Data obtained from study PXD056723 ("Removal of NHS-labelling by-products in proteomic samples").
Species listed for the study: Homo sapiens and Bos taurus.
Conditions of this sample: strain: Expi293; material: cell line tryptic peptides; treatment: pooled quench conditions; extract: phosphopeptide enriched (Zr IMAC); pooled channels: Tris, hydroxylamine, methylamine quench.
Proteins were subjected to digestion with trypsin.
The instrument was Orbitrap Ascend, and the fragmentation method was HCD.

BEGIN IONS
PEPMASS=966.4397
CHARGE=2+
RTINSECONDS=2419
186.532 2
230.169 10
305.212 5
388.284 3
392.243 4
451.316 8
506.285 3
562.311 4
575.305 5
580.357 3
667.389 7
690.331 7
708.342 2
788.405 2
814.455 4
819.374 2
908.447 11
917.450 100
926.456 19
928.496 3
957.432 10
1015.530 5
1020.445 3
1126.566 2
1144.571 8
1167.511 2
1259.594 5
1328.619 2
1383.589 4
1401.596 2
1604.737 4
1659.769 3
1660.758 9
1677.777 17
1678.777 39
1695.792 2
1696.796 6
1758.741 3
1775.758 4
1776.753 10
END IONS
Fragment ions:
- 451.316: y1
- 580.357: y2
- 667.389: y3
- 814.455: y4
- 928.496: y5
- 1015.530: y6
- 1144.571: y7
- 1259.594: y8
- 392.243: b1
- 506.285: b2
- 1126.566: y7-H2O
- 1328.619: y9-H3PO4
- 575.305: b3-H3PO4
- 690.331: b4-H3PO4
- 819.374: b5-H3PO4
- 1020.445: b7-H3PO4
- 1167.511: b8-H3PO4
- 1383.589: b10-H3PO4
- 917.450: p-H3PO4++
- 957.432: p-H2O++
- 305.212: intact tag
Interpretation: [TMTpro]-SNS[Phospho]DESNFSEK[TMTpro], almost certain
Modifications: a TMTpro tag on the N-terminus, phosphorylation on S3 and a TMTpro tag on K11 | Molecular formula: C65[13C]14H125N16[15N]4O33P | Mass error: -8.2 ppm | Explained intensity: 56%